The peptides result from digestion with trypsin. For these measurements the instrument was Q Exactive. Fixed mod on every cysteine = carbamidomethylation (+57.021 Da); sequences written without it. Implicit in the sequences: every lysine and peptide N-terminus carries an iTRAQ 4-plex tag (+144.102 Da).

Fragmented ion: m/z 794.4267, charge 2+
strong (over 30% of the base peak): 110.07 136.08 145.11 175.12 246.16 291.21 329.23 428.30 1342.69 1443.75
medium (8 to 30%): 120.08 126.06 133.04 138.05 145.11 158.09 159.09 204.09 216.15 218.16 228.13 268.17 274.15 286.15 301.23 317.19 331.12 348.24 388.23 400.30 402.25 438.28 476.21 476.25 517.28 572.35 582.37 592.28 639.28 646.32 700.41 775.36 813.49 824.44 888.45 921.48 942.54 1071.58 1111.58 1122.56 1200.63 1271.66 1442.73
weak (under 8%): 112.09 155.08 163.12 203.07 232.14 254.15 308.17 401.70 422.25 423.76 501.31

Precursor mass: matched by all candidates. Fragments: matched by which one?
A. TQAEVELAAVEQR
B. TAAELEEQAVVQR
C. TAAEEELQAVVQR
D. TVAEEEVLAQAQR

Best fit: C
Matched b and y ions stand at 3 for A, 14 for B, 18 for C and 3 for D.

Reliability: high, 99%
Explained peaks:
m/z 112.09: imm(R-NH3)
m/z 145.11: whole tag
m/z 158.09: y1-NH3
m/z 175.12: y1
m/z 218.16: a1
m/z 246.16: b1
m/z 286.15: y2-NH3
m/z 317.19: b2
m/z 388.23: b3
m/z 402.25: y3
m/z 501.31: y4
m/z 517.28: b4
m/z 572.35: y5
m/z 646.32: b5
m/z 700.41: y6
m/z 775.36: b6
m/z 813.49: y7
m/z 888.45: b7
m/z 942.54: y8
m/z 1071.58: y9
m/z 1200.63: y10
m/z 1271.66: y11
m/z 1342.69: y12